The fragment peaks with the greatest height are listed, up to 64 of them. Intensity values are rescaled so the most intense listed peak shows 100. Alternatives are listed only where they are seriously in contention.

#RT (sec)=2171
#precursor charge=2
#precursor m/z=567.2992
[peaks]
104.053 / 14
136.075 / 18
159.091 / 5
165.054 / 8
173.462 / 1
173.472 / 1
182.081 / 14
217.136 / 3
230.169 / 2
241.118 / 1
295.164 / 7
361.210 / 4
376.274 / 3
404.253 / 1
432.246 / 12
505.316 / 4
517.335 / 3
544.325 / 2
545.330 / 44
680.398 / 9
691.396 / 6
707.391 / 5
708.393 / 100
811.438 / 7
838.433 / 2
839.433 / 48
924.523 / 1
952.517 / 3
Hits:
1) [TMT6plex]-MALYMLY [near certain]
Mods: a TMT 6/10/11-plex tag on the N-terminus
Molecular formula: C51[13C]4H85N8[15N]O12S2
Calculated monoisotopic mass: 1132.5864 Da
Explained intensity: 88%
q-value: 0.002
From protein: Putative pab1-binding protein (CTHT_0061050, G0SF74)
Residues: 468-474
Labelled peaks:
104.053  immonium M
136.075  immonium Y
182.081  y1
230.169  cleaved tag
295.164  y2
361.210  b1
404.253  a2
432.246  b2
517.335  a3
545.330  b3
680.398  a4
708.393  b4
811.438  a5
839.433  b5
924.523  a6
952.517  b6

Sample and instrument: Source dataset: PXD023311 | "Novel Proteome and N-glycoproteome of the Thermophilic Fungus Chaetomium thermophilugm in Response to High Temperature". Species: Thermochaetoides thermophila. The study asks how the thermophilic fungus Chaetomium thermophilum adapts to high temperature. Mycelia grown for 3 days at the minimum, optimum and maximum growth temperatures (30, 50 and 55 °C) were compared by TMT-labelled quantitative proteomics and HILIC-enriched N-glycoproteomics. Sample conditions: strain: CGMCC 3.17990; material: mycelium; medium: CCM medium; time: 3 days growth; temperature: 30, 50 and 55 °C mixed in one TMT set; fraction: 7. Proteolytic enzyme: trypsin. Acquisition: HCD on Q Exactive Plus.